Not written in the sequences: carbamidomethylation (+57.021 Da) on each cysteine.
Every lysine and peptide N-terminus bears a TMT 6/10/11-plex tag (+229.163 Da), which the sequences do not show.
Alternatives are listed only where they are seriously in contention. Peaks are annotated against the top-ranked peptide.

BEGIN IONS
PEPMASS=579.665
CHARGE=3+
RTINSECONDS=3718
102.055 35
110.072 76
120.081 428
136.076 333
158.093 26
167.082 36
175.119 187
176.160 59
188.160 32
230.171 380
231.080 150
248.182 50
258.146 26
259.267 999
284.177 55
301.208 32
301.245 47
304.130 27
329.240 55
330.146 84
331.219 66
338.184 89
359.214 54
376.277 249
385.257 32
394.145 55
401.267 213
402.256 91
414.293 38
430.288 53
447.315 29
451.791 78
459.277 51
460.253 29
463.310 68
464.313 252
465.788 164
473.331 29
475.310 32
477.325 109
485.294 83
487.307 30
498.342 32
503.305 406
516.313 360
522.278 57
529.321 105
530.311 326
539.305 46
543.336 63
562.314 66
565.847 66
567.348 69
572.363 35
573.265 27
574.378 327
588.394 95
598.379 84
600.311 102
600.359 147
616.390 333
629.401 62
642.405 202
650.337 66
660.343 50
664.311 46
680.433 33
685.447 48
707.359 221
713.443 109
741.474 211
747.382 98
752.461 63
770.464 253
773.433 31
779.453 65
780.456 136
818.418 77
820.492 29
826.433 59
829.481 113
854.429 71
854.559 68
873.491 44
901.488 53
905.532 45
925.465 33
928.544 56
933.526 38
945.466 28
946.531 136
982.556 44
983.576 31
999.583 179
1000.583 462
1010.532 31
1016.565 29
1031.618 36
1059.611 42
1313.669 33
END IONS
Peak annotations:
y1+: 376.277
y2+: 477.325
y3+: 574.378
b1+: 301.208
b2+: 414.293
b3+: 543.336
b4+: 600.359
b5+: 713.443
b6+: 770.464
b7+: 933.526
b6-H2O+: 752.461
b8-H2O+: 1016.565
a4+: 572.363
a5+: 685.447
a7+: 905.532
Imm-E: 102.055
Imm-Y: 136.076
cleaved tag: 230.171
Plausible peptides:
1) ALEGLGYTEPTK, near certain, 99%
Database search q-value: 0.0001
Taxon: Bacillus subtilis
Neutral mass: 1735.973 Da
Order not fixed by the main ion series: T8-E9
Looks chimeric with: EYQGFAFGM(ox)GVER, 3+, precursor 579.28. Ions: y1+ 175.119, y4+ 460.253, b2+ 522.278, b3+ 650.337, y6+ 664.311, b4+ 707.359, b5+ 854.429, b6+ 925.465

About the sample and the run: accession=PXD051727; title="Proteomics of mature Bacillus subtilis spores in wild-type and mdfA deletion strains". The material is from Bacillus subtilis PY79. Experimental condition: strain: PY79; material: mature spores; extract: high pH reversed-phase peptide fraction; fraction: 3. Protease: trypsin. Run on Orbitrap Fusion.